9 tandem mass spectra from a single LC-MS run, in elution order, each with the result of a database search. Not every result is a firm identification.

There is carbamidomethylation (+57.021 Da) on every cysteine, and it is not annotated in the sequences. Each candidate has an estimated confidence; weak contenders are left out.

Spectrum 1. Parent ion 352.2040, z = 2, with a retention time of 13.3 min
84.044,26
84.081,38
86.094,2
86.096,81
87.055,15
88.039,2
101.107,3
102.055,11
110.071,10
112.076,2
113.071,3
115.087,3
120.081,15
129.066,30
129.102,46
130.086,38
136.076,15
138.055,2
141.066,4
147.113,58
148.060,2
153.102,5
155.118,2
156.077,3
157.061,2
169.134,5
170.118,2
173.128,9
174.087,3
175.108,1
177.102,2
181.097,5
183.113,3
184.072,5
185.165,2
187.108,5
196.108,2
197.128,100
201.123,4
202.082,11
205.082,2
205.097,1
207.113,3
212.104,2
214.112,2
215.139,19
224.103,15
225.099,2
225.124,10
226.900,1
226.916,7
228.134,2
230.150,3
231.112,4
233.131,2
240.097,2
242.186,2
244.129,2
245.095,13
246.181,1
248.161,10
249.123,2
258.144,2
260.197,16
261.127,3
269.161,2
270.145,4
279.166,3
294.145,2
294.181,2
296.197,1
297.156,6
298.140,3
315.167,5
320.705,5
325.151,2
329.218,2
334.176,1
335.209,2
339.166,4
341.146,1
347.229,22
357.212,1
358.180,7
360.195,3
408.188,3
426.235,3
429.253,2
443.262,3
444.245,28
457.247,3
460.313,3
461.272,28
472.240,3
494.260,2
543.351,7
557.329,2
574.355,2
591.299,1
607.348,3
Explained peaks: none made
Putative IDs: none found

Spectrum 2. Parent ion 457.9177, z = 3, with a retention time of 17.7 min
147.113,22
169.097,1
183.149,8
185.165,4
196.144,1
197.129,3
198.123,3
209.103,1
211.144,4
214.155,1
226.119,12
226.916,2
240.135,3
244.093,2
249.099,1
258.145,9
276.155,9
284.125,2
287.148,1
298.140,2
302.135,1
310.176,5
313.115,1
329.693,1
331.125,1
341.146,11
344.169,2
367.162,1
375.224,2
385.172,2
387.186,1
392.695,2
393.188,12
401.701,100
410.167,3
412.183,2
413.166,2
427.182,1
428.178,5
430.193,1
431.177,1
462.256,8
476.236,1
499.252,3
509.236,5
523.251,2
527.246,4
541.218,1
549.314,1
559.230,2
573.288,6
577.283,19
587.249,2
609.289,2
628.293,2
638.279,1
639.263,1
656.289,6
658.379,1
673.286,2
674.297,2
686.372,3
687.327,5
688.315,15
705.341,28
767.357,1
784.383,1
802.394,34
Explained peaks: y1 at 147.113 | a2 at 185.165 | y2-H2O at 258.145 | y2 at 276.155 | y5++ at 287.148 | y3-H2O at 387.186 | y4 at 476.236 | b5 at 549.314 | y5 at 573.288 | a6 at 658.379 | b6 at 686.372
Putative IDs:
1. LVQHAHIPAEEK	90%
Modified residues: none
Elemental formula: C61H98N18O18
Precursor error: +0.5 ppm
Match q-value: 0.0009

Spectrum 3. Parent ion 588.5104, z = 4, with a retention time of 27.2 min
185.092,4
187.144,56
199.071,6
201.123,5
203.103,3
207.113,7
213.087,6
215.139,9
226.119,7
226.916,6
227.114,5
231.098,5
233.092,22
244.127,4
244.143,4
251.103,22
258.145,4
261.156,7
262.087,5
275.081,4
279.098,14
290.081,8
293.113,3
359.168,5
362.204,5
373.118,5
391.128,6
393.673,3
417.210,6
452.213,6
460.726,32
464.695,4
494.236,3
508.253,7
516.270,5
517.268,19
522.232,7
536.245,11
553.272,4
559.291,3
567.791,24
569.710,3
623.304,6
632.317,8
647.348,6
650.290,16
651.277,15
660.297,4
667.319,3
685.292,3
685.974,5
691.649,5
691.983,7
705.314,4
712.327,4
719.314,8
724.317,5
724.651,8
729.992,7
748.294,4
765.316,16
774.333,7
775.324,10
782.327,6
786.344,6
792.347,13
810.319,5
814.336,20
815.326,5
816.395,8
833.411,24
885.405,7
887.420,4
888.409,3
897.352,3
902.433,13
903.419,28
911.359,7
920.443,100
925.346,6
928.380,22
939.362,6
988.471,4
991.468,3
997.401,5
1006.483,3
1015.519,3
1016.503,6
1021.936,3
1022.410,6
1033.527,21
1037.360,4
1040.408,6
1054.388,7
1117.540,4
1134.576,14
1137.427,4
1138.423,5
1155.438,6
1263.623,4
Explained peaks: internal TI-CO at 187.144 | internal IS at 201.123 | internal ET-CO at 203.103 | internal ET-H2O at 213.087 | internal TI at 215.139 | internal ET at 231.098 | y2-NH3 at 244.127 | a2 at 251.103 | internal ISG at 258.145 | y2 at 261.156 | internal CE-CO at 262.087 | internal NC at 275.081 | b2 at 279.098 | internal CE at 290.081 | internal YE at 293.113 | internal DSR at 359.168 | y3 at 362.204 | internal CET-H2O at 373.118 | internal CET at 391.128 | y7++ at 417.210 | y8-NH3++ at 452.213 | y8++ at 460.726 | b7++ at 464.695 | a4 at 494.236 | y9++ at 517.268 | b4 at 522.232 | internal SRYE at 536.245 | y10++ at 567.791 | y11-H2O++ at 623.304 | y11++ at 632.317 | y5 at 647.348 | b5 at 685.292 | y17+++ at 691.649 | y17+++ isotope at 691.983 | y12++ at 712.327 | y18+++ at 729.992 | a6 at 786.344 | b6 at 814.336 | y7 at 833.411 | y8-H2O at 902.433 | y8-NH3 at 903.419 | b7-NH3 at 911.359 | y8 at 920.443 | b7 at 928.380 | y9-H2O at 1015.519 | y9-NH3 at 1016.503 | y9 at 1033.527 | y10-NH3 at 1117.540 | y10 at 1134.576 | y11 at 1263.623
Putative IDs:
1. YDSRYENCETISGERETNK	99%
Modified residues: only the fixed ones
Elemental formula: C95H147N29O39S
Precursor error: -0.3 ppm
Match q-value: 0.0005

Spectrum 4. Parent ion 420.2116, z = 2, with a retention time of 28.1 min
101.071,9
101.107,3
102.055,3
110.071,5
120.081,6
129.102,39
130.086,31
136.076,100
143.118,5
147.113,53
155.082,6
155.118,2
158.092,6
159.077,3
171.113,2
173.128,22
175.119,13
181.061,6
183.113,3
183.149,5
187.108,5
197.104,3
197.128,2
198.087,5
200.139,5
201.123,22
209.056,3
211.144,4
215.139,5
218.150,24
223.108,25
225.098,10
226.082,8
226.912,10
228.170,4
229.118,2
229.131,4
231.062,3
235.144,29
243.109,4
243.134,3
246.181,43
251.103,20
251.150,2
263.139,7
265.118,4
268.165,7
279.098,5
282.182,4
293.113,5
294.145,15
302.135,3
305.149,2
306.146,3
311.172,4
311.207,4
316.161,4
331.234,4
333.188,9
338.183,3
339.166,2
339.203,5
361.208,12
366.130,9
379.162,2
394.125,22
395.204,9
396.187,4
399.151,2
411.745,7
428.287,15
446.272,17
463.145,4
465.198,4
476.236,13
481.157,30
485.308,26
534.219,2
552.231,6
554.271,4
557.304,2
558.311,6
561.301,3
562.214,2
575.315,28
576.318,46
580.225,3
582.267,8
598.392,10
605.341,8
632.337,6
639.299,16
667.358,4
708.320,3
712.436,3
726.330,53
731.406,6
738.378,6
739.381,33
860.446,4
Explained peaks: none made
Putative IDs: no confident match

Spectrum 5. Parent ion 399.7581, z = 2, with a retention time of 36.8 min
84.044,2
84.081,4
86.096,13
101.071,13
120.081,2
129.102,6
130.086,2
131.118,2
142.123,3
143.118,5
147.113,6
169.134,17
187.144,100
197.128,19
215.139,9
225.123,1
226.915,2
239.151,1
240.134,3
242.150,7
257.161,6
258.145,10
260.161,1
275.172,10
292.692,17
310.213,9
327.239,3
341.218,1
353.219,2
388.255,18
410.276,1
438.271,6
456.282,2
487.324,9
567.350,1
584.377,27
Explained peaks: imm. Q-NH3 at 84.044 | imm. K-NH3 at 84.081 | imm. L/I at 86.096 | imm. Q at 101.071 | y1-H2O at 129.102 | y1-NH3 at 130.086 | y1 at 147.113 | a2 at 187.144 | b2-H2O at 197.128 | b2 at 215.139 | internal LQ at 242.150 | y2-H2O at 257.161 | y2-NH3 at 258.145 | y2 at 275.172 | y5++ at 292.692 | internal LPV at 310.213 | internal VLQ at 341.218 | y3 at 388.255 | internal PVLQ at 438.271 | y4 at 487.324 | y5-NH3 at 567.350 | y5 at 584.377
Putative IDs:
1. TLPVLQK	90%
Modified residues: none
Elemental formula: C37H67N9O10
Precursor error: +0.7 ppm
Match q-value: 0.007

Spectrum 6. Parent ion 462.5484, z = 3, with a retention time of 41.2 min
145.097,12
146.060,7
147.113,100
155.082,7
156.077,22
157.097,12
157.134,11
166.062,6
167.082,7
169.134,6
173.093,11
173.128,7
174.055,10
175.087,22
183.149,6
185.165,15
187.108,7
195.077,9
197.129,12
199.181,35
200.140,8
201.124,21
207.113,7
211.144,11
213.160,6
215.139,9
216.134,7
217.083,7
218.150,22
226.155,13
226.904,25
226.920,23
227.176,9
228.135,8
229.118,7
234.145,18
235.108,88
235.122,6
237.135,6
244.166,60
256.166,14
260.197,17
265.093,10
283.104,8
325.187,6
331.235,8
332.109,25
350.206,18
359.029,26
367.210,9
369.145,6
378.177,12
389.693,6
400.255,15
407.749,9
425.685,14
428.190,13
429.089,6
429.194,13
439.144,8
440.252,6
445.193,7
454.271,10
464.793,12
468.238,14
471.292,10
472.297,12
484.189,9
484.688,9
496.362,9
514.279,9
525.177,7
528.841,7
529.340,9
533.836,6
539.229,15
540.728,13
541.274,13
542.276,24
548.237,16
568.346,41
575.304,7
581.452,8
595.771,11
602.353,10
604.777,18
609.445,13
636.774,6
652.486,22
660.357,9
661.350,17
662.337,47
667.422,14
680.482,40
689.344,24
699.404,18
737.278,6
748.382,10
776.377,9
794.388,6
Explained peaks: none made
Putative IDs: none found

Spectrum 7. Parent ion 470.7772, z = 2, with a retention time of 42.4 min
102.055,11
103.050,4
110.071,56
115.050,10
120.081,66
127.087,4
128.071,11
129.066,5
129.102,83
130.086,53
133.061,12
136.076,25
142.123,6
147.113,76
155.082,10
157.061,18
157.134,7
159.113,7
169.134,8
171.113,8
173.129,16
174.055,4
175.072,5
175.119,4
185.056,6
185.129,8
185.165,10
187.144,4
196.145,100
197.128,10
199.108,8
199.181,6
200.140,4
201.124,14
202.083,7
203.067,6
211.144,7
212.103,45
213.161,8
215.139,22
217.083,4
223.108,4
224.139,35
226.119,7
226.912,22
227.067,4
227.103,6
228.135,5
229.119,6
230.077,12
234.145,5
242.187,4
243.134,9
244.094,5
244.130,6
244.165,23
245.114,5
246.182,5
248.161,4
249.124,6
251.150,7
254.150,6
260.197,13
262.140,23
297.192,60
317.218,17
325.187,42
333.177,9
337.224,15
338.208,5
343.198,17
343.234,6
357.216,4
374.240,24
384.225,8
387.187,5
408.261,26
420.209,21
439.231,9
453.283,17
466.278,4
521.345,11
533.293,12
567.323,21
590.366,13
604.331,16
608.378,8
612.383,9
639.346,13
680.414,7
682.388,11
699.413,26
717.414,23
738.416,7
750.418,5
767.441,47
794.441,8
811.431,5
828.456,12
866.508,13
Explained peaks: none made
Putative IDs: not identified

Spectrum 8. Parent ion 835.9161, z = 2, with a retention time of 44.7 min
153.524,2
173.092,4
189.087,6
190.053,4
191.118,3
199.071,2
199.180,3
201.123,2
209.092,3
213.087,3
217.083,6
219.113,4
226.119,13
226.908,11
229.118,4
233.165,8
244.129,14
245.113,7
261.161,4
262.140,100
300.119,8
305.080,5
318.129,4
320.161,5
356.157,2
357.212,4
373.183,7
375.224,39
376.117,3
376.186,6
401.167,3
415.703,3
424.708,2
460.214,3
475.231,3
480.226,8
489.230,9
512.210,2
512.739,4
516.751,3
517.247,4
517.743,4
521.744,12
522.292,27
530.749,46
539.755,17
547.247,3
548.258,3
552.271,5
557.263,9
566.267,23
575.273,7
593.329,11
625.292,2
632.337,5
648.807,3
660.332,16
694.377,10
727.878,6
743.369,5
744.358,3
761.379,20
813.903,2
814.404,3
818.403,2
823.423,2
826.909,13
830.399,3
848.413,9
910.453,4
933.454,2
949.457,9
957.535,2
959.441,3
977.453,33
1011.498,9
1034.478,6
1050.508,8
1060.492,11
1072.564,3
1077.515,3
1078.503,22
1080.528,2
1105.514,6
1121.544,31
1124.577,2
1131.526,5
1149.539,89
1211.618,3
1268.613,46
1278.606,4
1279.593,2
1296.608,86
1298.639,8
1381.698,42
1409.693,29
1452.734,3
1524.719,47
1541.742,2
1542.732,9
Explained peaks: internal TA at 173.092 | a2 at 189.087 | internal AF-CO at 191.118 | b2-H2O at 199.071 | internal SI at 201.123 | b2 at 217.083 | internal AF at 219.113 | internal ID at 229.118 | internal FI-CO at 233.165 | y2-H2O at 244.129 | y2-NH3 at 245.113 | internal FI at 261.161 | y2 at 262.140 | internal TSE-H2O at 300.119 | internal TSE at 318.129 | internal TAF at 320.161 | b3-NH3 at 356.157 | y3-H2O at 357.212 | b3 at 373.183 | y3 at 375.224 | internal FID at 376.186 | b8-H2O++ at 415.703 | b8++ at 424.708 | b4 at 460.214 | b9-H2O++ at 480.226 | b9++ at 489.230 | y4 at 522.292 | b10-H2O++ at 530.749 | b10++ at 539.755 | b5 at 547.247 | b11-H2O++ at 566.267 | b11++ at 575.273 | y5 at 593.329 | a6 at 632.337 | b12++ at 648.807 | b6 at 660.332 | y6 at 694.377 | y13++ at 727.878 | b7-H2O at 743.369 | b7-NH3 at 744.358 | b7 at 761.379 | y7 at 823.423 | precursor-H2O++ at 826.909 | b8-H2O at 830.399 | b8 at 848.413 | y8 at 910.453 | a9 at 949.457 | b9-H2O at 959.441 | b9 at 977.453 | y9 at 1011.498 | a10 at 1050.508 | b10-H2O at 1060.492 | b10 at 1078.503 | a11 at 1121.544 | y10 at 1124.577 | b11-H2O at 1131.526 | b11 at 1149.539 | y11 at 1211.618 | a12 at 1268.613 | b12-H2O at 1278.606 | b12 at 1296.608 | y12 at 1298.639 | a13 at 1381.698 | b13 at 1409.693 | b14 at 1524.719
Putative IDs:
1. SERSSITSETAFIDK	99%
Modified residues: none
Elemental formula: C70H115N19O28
Precursor error: +1.0 ppm
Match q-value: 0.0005

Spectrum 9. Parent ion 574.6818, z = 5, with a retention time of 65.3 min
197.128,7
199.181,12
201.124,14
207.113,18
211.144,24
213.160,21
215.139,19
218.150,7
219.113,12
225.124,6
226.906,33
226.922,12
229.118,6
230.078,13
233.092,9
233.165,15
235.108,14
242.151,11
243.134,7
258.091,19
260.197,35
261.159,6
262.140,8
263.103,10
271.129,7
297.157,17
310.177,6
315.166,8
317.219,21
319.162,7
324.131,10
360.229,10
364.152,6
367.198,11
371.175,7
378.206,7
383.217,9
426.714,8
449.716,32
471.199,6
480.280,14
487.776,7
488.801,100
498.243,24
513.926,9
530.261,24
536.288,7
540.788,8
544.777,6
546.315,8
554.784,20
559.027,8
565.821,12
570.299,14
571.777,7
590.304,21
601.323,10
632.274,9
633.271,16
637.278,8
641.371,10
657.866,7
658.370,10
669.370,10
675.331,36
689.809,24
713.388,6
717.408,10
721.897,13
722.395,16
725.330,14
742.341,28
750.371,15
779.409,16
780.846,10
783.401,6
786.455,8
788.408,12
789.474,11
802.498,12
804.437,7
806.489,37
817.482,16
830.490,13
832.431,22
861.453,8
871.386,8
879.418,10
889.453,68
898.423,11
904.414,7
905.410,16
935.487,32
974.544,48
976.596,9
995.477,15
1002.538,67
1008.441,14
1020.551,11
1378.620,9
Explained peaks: y2 at 310.177 | y3 at 367.198 | b7++ at 449.716 | b8++ at 498.243 | y4 at 530.261 | b9++ at 554.784 | b10++ at 590.304 | y10-H2O++ at 632.274 | y11++ at 689.809 | y12++ at 725.330 | y6 at 742.341 | y13-NH3++ at 780.846 | b6 at 783.401 | y7 at 871.386 | b7 at 898.423 | b8 at 995.477 | y8 at 1008.441 | y11 at 1378.620
Putative IDs:
1. HKPCLFDPLALQAPCLHEPDYGYK	99%
Modified residues: only the fixed ones
Elemental formula: C131H193N33O36S2
Precursor error: -0.0 ppm
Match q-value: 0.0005

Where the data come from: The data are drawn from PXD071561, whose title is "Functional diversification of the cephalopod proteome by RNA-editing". The sample material stems from Doryteuthis pealeii. Digestion of the proteins employed trypsin. The mass spectrometer used was Orbitrap Exploris 480, with HCD as the fragmentation method.